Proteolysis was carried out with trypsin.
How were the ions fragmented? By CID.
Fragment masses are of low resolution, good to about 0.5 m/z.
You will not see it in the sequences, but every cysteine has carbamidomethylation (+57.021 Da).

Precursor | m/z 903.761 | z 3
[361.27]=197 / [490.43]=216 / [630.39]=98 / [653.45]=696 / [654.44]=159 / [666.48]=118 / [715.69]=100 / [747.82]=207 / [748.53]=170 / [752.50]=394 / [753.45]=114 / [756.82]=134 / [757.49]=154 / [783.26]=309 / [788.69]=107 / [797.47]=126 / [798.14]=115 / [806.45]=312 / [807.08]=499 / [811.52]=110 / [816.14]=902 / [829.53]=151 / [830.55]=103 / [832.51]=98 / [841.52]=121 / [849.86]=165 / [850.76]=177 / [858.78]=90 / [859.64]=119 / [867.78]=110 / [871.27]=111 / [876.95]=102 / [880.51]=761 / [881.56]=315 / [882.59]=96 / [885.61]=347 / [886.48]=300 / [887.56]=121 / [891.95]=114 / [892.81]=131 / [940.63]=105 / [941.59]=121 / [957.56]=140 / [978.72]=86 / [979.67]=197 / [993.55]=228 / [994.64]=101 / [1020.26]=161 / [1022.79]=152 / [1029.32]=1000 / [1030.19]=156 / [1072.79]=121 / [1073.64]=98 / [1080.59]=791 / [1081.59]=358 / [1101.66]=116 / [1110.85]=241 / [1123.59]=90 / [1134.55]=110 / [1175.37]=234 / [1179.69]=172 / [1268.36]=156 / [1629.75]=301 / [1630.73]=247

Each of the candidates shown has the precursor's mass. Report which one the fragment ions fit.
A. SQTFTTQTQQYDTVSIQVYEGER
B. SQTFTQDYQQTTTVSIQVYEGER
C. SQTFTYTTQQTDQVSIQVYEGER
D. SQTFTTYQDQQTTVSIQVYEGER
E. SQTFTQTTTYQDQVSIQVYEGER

Answer: D

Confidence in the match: confident, 99%
Peak labels:
- y_3, 361.27
- y_4, 490.43
- y_5, 653.45
- y_6, 752.50
- y_7, 880.51
- y_8, 993.55
- y_9, 1080.59
- y_10, 1179.69
- y_15++, 876.95
- y_17++, 1022.79
- y_19++, 1123.59
- b_6, 666.48
- b_7, 829.53
- b_8, 957.56
- b_12++, 715.69
- b_14, 1629.75
- b_17++, 979.67
- b_18++, 1029.32
- b_19++, 1110.85
- b_20++, 1175.37
- b_22++, 1268.36
- b_14-H2O++, 806.45
- b_18-H2O++, 1020.26
- b_19-H2O++, 1101.66
- y_5 13C, 654.44
- y_6 13C, 753.45
- b_7 13C, 830.55
- y_7 13C, 881.56
- y_8 13C, 994.64
- y_9 13C, 1081.59
- b_14 13C, 1630.73